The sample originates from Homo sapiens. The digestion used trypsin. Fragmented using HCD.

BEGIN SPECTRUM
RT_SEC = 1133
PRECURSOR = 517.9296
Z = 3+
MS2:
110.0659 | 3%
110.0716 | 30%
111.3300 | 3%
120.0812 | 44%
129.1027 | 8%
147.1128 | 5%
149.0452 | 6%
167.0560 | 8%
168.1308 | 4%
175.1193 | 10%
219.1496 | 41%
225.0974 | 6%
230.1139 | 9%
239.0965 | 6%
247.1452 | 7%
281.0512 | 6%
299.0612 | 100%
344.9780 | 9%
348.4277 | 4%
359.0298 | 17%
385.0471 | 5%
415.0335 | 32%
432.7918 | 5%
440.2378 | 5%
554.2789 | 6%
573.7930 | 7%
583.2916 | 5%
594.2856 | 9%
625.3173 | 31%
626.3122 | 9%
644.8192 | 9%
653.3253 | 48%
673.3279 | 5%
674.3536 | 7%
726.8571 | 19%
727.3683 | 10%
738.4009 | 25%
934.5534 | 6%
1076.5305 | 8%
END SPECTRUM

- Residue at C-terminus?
  R = arginine.

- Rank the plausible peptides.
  {"VFTQNSHLANHQR": "near certain, 99%"}

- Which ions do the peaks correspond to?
  m/z 175.1193: y1
m/z 440.2378: y3
m/z 554.2789: y4
m/z 625.3173: y5
m/z 738.4009: y6
m/z 1076.5305: y9
m/z 653.3253: y11²⁺
m/z 726.8571: y12²⁺
m/z 247.1452: b2
m/z 594.2856: y10-NH3²⁺
m/z 644.8192: y11-NH3²⁺
m/z 219.1496: a2
m/z 225.0974: int(SH)
m/z 230.1139: int(TQ)
m/z 110.0716: Imm-H
m/z 120.0812: Imm-F